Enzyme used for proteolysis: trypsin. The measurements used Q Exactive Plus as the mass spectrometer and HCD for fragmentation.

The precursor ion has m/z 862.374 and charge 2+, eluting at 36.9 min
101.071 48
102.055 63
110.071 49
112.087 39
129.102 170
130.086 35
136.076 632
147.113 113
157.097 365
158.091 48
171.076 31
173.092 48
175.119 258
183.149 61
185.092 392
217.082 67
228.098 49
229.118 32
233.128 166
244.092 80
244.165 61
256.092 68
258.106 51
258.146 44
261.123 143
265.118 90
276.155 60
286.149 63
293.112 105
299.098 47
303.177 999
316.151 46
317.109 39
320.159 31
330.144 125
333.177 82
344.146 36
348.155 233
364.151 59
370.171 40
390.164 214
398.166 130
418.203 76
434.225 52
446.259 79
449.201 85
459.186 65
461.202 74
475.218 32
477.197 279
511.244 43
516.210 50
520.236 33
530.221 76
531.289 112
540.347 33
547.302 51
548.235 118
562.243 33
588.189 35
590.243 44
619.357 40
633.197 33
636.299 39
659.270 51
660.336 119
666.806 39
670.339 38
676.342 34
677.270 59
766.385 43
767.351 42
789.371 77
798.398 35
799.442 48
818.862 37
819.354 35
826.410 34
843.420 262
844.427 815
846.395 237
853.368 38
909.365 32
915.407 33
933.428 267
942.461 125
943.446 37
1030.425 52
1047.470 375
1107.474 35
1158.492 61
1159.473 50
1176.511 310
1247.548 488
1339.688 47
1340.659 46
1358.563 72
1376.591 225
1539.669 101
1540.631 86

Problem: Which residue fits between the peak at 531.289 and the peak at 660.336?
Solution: With a residue mass of 129.043, glutamate (E) matches the gap of 129.047.

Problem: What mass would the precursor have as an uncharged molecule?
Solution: 1722.733 Da, which is the difference m/z − 1.00728 multiplied by 2.

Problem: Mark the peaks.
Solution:
m/z 101.071: imm(Q)
m/z 102.055: imm(E)
m/z 112.087: imm(R-NH3)
m/z 136.076: imm(Y)
m/z 157.097: a(2)
m/z 158.091: y(1)-NH3
m/z 175.119: y(1)
m/z 185.092: b(2)
m/z 229.118: LD internal
m/z 233.128: PY-CO internal
m/z 244.092: EN internal
m/z 261.123: PY internal
m/z 265.118: YE-CO internal
m/z 286.149: y(2)-NH3
m/z 293.112: YE internal
m/z 303.177: y(2)
m/z 320.159: a(3)
m/z 330.144: b(3)-H2O
m/z 348.155: b(3)
m/z 364.151: YEA internal
m/z 390.164: PYE internal
m/z 418.203: y(3)
m/z 449.201: a(4)
m/z 459.186: b(4)-H2O
m/z 461.202: PYEA internal
m/z 477.197: b(4)
m/z 520.236: a(5)
m/z 530.221: b(5)-H2O
m/z 531.289: y(4)
m/z 548.235: b(5)
m/z 590.243: PYEAE internal
m/z 659.270: b(6)-H2O
m/z 660.336: y(5)
m/z 677.270: b(6)
m/z 789.371: y(6)
m/z 818.862: y(14) 2+
m/z 846.395: y(7)
m/z 853.368: parent-H2O 2+
m/z 915.407: y(8)-H2O
m/z 933.428: y(8)
m/z 1047.470: y(9)
m/z 1158.492: y(10)-H2O
m/z 1176.511: y(10)
m/z 1247.548: y(11)
m/z 1376.591: y(12)

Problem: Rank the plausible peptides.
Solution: SPYEAENSGEELDQR, probability 0.99

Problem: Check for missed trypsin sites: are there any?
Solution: The peptide contains none.

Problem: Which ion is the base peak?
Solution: The ion y(2) gives the peak at m/z 303.177; it corresponds to the last 2 residues (QR), charge 1+.